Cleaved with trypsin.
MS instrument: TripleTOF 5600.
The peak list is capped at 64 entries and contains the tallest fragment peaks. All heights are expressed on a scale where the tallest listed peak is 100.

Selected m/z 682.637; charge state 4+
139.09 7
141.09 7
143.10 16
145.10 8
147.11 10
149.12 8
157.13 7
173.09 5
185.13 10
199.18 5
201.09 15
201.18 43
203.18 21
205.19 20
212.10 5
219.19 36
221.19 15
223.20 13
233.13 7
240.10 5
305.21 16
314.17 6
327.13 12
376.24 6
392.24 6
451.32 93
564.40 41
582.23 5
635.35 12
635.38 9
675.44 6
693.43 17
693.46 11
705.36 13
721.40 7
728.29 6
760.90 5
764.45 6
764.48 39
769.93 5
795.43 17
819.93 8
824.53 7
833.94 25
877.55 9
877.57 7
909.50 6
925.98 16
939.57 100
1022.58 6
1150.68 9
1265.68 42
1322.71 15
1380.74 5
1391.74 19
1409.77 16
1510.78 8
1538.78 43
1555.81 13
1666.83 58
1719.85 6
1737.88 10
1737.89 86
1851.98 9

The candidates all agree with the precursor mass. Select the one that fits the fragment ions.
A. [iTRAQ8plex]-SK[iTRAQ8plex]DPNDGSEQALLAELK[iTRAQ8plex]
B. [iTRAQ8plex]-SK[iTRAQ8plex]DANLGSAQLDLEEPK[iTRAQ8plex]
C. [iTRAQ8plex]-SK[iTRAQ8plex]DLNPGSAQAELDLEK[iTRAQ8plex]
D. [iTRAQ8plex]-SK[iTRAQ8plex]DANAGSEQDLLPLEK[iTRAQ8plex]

Result: A, [iTRAQ8plex]-SK[iTRAQ8plex]DPNDGSEQALLAELK[iTRAQ8plex]. b and y ions matched in the spectrum: 18 for A, 4 for B, 5 for C and 5 for D.

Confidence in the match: 99%
Annotated peaks: 157.13: AL-CO internal; 173.09: AE-CO internal; 185.13: AL internal; 201.09: AE internal; 212.10: PN internal; 305.21: cleaved tag; 327.13: DPN internal; 392.24: b1; 451.32: y1; 564.40: y2; 675.44: y3-H2O; 693.46: y3; 705.36: b8++; 760.90: b9-H2O++; 764.48: y4; 824.53: b2; 833.94: b10++; 877.57: y5; 925.98: b12++; 939.57: b3; 1150.68: b5; 1265.68: b6; 1322.71: b7; 1391.74: b8-H2O; 1409.77: b8; 1538.78: b9; 1666.83: b10; 1719.85: b11-H2O; 1737.88: b11